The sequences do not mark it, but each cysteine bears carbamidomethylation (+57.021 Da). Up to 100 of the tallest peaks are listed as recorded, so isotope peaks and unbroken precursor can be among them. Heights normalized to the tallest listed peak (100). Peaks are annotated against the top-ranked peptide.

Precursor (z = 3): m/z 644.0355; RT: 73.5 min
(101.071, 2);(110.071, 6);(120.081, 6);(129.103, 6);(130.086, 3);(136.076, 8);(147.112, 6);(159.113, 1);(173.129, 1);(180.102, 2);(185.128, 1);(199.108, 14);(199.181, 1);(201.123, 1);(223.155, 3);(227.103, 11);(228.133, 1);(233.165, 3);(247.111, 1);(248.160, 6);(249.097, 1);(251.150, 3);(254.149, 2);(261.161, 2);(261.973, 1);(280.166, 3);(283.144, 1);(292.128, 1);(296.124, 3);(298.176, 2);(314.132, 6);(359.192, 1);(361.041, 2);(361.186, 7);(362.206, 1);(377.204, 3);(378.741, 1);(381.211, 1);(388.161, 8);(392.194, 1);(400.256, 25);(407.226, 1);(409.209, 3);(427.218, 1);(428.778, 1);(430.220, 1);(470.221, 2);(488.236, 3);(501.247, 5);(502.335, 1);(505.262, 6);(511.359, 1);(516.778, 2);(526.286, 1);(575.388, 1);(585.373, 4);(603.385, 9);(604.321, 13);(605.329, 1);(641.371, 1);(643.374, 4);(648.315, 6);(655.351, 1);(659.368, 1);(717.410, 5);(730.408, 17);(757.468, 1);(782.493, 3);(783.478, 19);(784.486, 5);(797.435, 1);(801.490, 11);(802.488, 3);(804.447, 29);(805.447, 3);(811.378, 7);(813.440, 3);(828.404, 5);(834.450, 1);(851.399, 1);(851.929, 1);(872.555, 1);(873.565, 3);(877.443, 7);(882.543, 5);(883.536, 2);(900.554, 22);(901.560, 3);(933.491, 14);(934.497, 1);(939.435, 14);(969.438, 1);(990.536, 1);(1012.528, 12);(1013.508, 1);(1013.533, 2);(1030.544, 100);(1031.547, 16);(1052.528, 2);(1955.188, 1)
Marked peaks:
- 147.112: y(1) +K
- 248.160: y(2) +T
- 377.204: y(3) +E
- 505.262: y(4) +Q
- 604.321: y(5) +V
- 717.410: y(6) +I
- 804.447: y(7) +S
- 933.491: y(8) +E
- 1030.544: y(9) +P
- 502.335: b(4)
- 603.385: b(5) +T
- 801.490: b(7) +PT
- 900.554: b(8) +V
- 129.103: y(1)-18
- 130.086: y(1)-17
- 359.192: y(3)-18
- 180.102: y(3)-18(2+)
- 488.236: y(4)-17
- 1012.528: y(9)-18
- 1013.508: y(9)-17
- 655.351: y(12)-18(2+)
- 585.373: b(5)-18
- 783.478: b(7)-18
- 882.543: b(8)-18
- 575.388: a(5)
- 872.555: a(8)
- 173.129: internal TV-28
- 199.108: internal TP
- 201.123: internal TV
- 227.103: internal PE
- 228.133: internal VQ
- 233.165: internal IF-28
- 261.161: internal IF
- 280.166: internal PTV-18
- 296.124: internal PES-18
- 298.176: internal PTV
- 314.132: internal PES
- 362.206: internal FLT
- 427.218: internal TVPE
- 526.286: internal PESIV
- 101.071: immonium Q
- 120.081: immonium F
- 605.329: y(5) isotope
- 784.486: b(7)-18 isotope
- 802.488: b(7) isotope
- 805.447: y(7) isotope
- 901.560: b(8) isotope
- 934.497: y(8) isotope
- 1013.533: y(9)-18 isotope
- 1031.547: y(9) isotope
Putative peptide: KIFLTPTVPESIVQETK, 99%
Modified residues: none
Precursor error: +1.2 ppm
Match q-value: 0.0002
Precursor neutral mass: 1929.085 Da
Order not fixed by the main ion series: K1-L4, P6-T7
Further peaks fit a co-eluting peptide: SYHIFYQIM(+15.99)SGSVPGVK [z=3] - b(3) 388.161, y(4) 400.256, b(4) 501.247, y(7) 643.374, b(5) 648.315, y(8) 730.408, b(6) 811.378, y(9) 877.443, b(7) 939.435

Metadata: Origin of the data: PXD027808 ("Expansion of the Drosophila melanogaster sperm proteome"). Taxon: Drosophila melanogaster. Proteomic analysis of sperm isolated from seminal vesicles of Drosophila melanogaster males to expand the sperm proteome. Sperm came from 7-day-old virgin and mated males, about 300 males pooled per replicate, with two biological replicates per condition planned. Sample details: strain: w1118; material: sperm from seminal vesicles; time: 7 days old; medium: cornmeal medium. enzyme=trypsin. The mass spectrometer was Q Exactive.